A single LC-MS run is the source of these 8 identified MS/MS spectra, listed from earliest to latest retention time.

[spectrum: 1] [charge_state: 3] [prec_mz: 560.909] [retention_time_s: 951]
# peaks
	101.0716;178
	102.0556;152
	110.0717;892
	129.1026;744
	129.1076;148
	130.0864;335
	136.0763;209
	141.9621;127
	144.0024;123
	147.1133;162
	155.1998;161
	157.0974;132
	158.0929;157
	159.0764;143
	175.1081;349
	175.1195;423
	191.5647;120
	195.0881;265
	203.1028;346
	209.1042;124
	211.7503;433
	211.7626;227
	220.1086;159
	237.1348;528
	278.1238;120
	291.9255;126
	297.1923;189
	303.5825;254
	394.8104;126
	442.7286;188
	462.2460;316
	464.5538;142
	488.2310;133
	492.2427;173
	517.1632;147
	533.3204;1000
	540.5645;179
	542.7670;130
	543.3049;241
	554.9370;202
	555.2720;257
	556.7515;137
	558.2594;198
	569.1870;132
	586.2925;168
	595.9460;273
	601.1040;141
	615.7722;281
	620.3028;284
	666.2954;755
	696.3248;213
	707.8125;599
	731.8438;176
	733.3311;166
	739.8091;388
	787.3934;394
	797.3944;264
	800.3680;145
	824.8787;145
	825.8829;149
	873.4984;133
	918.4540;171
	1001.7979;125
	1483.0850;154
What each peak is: 175.12 y1 +R | 586.29 y5 | 558.26 y9 2+ | 615.77 y10 2+ +D | 666.30 y11 2+ +T | 739.81 y12 2+ +M(+15.99) | 203.10 b2 +TT | 158.09 y1-NH3 | 707.81 y12-CH4SO 2+ | 175.11 a2 | 102.06 imm(E)
Possible peptides: {"TTM(+15.99)TDEDREPENAR": 0.90}
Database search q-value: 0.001 | Protein match: AT-rich interactive domain-containing protein 3A (Arid3a, Q62431) | Protein positions: 41-54 | Precursor neutral mass: 1679.705 Da

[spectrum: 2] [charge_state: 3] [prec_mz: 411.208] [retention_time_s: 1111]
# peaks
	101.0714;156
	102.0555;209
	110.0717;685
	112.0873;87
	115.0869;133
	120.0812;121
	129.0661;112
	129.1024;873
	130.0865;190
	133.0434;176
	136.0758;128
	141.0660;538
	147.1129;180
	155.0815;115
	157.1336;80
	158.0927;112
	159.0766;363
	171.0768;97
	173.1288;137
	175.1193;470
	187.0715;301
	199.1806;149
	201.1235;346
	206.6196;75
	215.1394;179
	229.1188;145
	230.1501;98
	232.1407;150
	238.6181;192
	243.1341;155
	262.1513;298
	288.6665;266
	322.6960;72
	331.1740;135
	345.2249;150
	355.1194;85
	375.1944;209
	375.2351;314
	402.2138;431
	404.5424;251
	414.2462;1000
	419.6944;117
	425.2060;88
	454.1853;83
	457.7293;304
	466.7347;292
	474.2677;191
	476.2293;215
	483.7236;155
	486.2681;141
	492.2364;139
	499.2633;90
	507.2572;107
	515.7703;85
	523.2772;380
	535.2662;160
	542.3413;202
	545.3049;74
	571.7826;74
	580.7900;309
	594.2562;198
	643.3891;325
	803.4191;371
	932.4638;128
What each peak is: 175.12 y1 +R | 414.25 y4 +PAA | 542.34 y5 +K | 643.39 y6 +T | 803.42 y7 +C(+57.02) | 402.21 y7 2+ | 932.46 y8 +E | 466.73 y8 2+ | 523.28 y9 2+ +L | 580.79 y10 2+ +D | 187.07 b2 +AD | 158.09 y1-NH3 | 457.73 y8-H2O 2+ | 571.78 y10-H2O 2+ | 159.08 a2 | 102.06 imm(E) | 112.09 imm(R-NH3) | 133.04 imm(C(cam))
Possible peptides: {"ADLEC(+57.02)TKPAAR": 0.99}
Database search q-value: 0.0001 | Protein match: Complement C3 (C3, P01027) | Protein positions: 657-667 | Precursor neutral mass: 1230.602 Da
Probable second peptide in the scan: GC(+57.02)HVNEC(+57.02)LSR, 3+, precursor 411.18. Ions: 262.15 y2 | 355.12 b3 | 375.24 y3 | 454.19 b4 | 535.27 y4

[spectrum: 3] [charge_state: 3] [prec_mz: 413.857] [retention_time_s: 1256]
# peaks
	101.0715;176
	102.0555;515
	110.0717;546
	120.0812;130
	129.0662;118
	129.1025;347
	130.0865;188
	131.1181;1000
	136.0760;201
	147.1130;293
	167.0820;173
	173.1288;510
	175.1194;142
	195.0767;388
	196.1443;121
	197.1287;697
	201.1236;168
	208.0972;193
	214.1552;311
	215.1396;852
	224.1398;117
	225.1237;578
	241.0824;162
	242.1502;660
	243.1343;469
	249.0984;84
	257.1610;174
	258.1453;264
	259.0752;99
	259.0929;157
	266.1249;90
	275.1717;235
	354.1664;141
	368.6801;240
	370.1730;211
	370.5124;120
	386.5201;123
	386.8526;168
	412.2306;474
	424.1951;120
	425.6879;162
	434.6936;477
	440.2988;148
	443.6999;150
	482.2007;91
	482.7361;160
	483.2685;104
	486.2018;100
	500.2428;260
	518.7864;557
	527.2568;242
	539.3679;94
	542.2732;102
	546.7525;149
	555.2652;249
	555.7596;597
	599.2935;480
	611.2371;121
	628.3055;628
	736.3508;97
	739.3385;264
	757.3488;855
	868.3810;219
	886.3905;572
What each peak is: 175.12 y1 +R | 542.27 y4 +GFY | 599.29 y5 +G | 736.35 y6 +H | 368.68 y6 2+ | 482.74 y8 2+ +VE | 424.20 y7-H2O 2+ | 259.08 b2-NH3 | 486.20 b4-H2O | 101.07 a1 | 102.06 imm(E) | 110.07 imm(H) | 120.08 imm(F) | 136.08 imm(Y)
Possible peptides: {"QM(+15.99)VEHGGFYR": 0.90}
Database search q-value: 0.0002 | Protein match: Cytoplasmic dynein 1 heavy chain 1 (Dync1h1, Q9JHU4) | Protein positions: 2683-2692 | Precursor neutral mass: 1238.549 Da
Probable second peptide in the scan: LQLEETDHQK, 3+, precursor 414.21. Ions: 147.11 y1 | 242.15 b2 | 275.17 y2 | 412.23 y3 | 527.26 y4 | 628.31 y5 | 757.35 y6 | 886.39 y7

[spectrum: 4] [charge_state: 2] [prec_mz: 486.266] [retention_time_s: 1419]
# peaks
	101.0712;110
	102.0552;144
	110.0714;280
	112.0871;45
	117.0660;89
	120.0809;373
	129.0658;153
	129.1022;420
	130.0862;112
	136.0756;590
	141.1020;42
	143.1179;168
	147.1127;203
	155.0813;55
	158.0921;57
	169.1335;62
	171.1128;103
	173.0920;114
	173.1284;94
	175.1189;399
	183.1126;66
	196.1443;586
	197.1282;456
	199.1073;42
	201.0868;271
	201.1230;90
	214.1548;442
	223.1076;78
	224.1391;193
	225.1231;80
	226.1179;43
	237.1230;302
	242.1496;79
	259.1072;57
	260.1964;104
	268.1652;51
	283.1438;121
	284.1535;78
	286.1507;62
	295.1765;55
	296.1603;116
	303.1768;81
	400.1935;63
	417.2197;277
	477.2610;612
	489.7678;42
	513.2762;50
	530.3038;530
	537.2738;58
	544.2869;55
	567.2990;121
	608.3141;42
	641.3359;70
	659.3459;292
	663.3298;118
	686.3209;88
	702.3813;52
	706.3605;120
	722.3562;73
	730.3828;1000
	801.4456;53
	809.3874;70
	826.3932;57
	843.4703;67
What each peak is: 175.12 y1 +R | 303.18 y2 +Q | 417.22 y3 +N | 530.30 y4 +L | 659.35 y5 +E | 730.38 y6 +A | 843.47 y7 +I | 242.15 b2 +QI | 158.09 y1-NH3 | 286.15 y2-NH3 | 400.19 y3-NH3 | 513.28 y4-NH3 | 641.34 y5-H2O | 224.14 b2-H2O | 225.12 b2-NH3 | 295.18 b3-H2O | 296.16 b3-NH3 | 101.07 a1 | 214.15 a2 | 477.26 parent-H2O 2+ | 173.09 internal AE-CO | 201.09 internal AE | 102.06 imm(E) | 112.09 imm(R-NH3)
Possible peptides: {"QIAELNQR": 0.99}
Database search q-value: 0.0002 | Protein match: TBC1 domain family member 2A (Tbc1d2, B1AVH7) | Protein positions: 371-378 | Precursor neutral mass: 970.517 Da

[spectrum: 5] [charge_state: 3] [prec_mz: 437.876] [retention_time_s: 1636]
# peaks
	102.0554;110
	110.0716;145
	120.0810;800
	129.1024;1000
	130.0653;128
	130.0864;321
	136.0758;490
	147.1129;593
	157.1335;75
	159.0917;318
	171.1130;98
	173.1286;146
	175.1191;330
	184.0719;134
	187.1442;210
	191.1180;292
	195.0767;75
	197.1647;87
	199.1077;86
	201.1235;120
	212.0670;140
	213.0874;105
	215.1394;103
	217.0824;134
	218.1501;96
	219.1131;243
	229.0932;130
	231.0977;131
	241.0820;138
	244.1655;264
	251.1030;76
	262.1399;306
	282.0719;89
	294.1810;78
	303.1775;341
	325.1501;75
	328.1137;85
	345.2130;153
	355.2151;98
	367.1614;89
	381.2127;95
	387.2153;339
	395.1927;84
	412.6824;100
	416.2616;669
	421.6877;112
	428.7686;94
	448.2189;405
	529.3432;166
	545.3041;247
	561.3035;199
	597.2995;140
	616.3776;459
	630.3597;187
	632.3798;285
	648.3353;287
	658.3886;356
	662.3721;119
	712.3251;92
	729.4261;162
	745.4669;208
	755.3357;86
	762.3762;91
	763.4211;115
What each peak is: 147.11 y1 +K | 294.18 y2 +F | 381.21 y3 +S | 129.10 y1-H2O | 130.09 y1-NH3 | 199.11 b2-NH3 | 110.07 imm(H) | 120.08 imm(F) | 136.08 imm(Y) | 159.09 imm(W)
Possible peptides: {"KSHDYNWSFK": 0.90}
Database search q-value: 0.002 | Protein match: Serine palmitoyltransferase 2 (Sptlc2, P97363) | Protein positions: 150-159 | Precursor neutral mass: 1310.606 Da
Probable second peptide in the scan: NNSLWDK, 2+, precursor 438.71. Ions: 229.09 b2 | 262.14 y2 | 448.22 y3 | 561.30 y4 | 648.34 y5 | 762.38 y6

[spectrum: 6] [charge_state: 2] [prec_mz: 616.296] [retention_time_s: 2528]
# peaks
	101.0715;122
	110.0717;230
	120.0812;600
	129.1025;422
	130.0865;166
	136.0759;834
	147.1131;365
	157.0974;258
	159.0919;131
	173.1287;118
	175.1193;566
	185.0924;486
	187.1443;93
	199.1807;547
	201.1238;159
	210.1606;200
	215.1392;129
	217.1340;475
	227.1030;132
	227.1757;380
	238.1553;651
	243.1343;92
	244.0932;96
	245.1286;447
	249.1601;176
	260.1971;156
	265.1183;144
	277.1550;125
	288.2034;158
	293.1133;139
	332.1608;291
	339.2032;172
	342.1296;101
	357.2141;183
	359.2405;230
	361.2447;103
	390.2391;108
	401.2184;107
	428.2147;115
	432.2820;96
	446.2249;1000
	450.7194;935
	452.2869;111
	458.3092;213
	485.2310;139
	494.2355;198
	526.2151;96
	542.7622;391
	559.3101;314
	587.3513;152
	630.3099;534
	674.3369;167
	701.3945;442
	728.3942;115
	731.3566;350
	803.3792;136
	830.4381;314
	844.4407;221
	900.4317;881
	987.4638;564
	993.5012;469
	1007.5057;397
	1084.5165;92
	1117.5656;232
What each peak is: 147.11 y1 +K | 446.22 y4 +PSD | 559.31 y5 +I | 674.34 y6 +D | 803.38 y7 +E | 900.43 y8 +P | 450.72 y8 2+ | 987.46 y9 +S | 494.24 y9 2+ | 1084.52 y10 +P | 542.76 y10 2+ | 245.13 b2 +FP | 332.16 b3 +S | 129.10 y1-H2O | 130.09 y1-NH3 | 428.21 y4-H2O | 485.23 y9-H2O 2+ | 217.13 a2 | 342.13 internal PED | 526.22 internal PSPED | 120.08 imm(F)
Possible peptides: {"FPSPEDIPSDK": 0.99}
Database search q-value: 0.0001 | Protein match: Interferon regulatory factor 5 (Irf5, P56477) | Protein positions: 298-308 | Precursor neutral mass: 1230.577 Da

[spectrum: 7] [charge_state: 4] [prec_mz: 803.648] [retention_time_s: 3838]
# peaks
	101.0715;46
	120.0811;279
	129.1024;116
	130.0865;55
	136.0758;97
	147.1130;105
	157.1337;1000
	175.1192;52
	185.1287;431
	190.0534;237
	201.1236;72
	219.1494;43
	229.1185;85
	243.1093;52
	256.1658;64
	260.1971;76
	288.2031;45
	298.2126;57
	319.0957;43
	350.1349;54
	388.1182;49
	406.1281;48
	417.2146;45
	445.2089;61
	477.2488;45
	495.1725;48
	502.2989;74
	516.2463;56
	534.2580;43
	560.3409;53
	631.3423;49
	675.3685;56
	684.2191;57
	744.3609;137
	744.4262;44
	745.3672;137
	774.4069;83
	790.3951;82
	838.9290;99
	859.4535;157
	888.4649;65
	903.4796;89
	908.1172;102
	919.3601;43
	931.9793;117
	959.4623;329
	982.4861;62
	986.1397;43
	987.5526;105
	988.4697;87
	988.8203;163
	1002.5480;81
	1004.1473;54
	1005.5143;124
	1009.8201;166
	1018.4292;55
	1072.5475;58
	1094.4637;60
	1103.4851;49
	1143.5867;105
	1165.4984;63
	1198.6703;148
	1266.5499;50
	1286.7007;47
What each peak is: 147.11 y1 +K | 260.20 y2 +L | 502.30 y4 +NQ | 631.34 y5 +E | 744.43 y6 +I | 859.45 y7 +D | 987.55 y8 +K | 1286.70 y11 +DAL | 774.41 y13 2+ +NF | 838.93 y14 2+ +E | 888.46 y15 2+ +V | 931.98 y16 2+ +S | 1005.51 y17 2+ +F | 908.12 y23 3+ | 986.14 y25 3+ +SM(+15.99) | 1009.82 y26 3+ +A | 185.13 b2 +AI | 256.17 b3 +A | 1103.49 b10 | 129.10 y1-H2O | 130.09 y1-NH3 | 157.13 a2 | 201.12 internal VE-CO | 229.12 internal VE | 243.11 internal NQ | 101.07 imm(Q) | 120.08 imm(F) | 136.08 imm(Y)
Possible peptides: {"AIASM(+15.99)PSHEYVFSVENFDALKDIENQLK": 0.99}
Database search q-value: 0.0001 | Protein match: Integrin alpha-X (Itgax, Q9QXH4) | Protein positions: 304-331 | Precursor neutral mass: 3210.563 Da

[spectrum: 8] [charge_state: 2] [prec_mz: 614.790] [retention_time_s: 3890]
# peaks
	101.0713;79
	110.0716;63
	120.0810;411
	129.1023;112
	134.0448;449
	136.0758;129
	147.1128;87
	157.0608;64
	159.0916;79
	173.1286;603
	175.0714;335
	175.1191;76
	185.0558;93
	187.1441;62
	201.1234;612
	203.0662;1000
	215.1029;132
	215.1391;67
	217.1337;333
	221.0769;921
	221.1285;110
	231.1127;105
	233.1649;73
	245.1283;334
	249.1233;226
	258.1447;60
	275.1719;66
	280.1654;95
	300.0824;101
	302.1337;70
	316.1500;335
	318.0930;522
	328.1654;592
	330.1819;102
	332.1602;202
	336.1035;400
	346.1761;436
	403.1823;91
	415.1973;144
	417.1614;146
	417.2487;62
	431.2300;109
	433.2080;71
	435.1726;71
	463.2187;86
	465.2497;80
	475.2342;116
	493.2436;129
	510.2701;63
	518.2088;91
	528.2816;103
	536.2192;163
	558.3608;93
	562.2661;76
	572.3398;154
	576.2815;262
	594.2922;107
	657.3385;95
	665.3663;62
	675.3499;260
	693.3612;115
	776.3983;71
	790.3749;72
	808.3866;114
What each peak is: 134.04 y1 +D | 221.08 y2 +S | 336.10 y3 +D | 435.17 y4 +V | 536.22 y5 +T | 201.12 b2 +LS | 693.36 b6 | 203.07 y2-H2O | 318.09 y3-H2O | 417.16 y4-H2O | 518.21 y5-H2O | 280.17 b3-H2O | 528.28 b5-H2O | 675.35 b6-H2O | 776.40 b7-H2O | 173.13 a2 | 665.37 a6 | 215.10 internal VD | 217.13 internal PF-CO | 221.13 internal FT-CO | 231.11 internal FT-H2O | 245.13 internal PF | 249.12 internal FT | 302.13 internal VDS | 316.15 internal TVD | 328.17 internal PFT-H2O | 332.16 internal SPF | 346.18 internal PFT | 403.18 internal TVDS | 433.21 internal SPFT | 463.22 internal FTVD | 493.24 internal PFTF | 594.29 internal PFTFT | 120.08 imm(F)
Possible peptides: {"LSPFTFTVDSD": 0.99}
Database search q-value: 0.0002 | Protein match: V-type proton ATPase subunit a (Tcirg1, Q91W06) | Protein positions: 824-834 | Precursor neutral mass: 1227.565 Da

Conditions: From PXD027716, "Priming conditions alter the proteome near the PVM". The sample was taken from Mus musculus. Methanol-fixed infected cells (2 h post-infection) stained for GBP2 and T. gondii; AutoSTOMP 2-photon photo-biotinylation of target regions; urea/SDS lysis, streptavidin bead enrichment, SDS elution, trypsin digestion; label-free LC-MS/MS on Q Exactive HF. The sample: strain: T. gondii ME49 expressing GFP and luciferase; material: bone marrow-derived dendritic cells; treatment: Toxoplasma gondii infection; time: 2 h post-infection. Digested with trypsin. Spectra were recorded on Q Exactive HF using HCD fragmentation.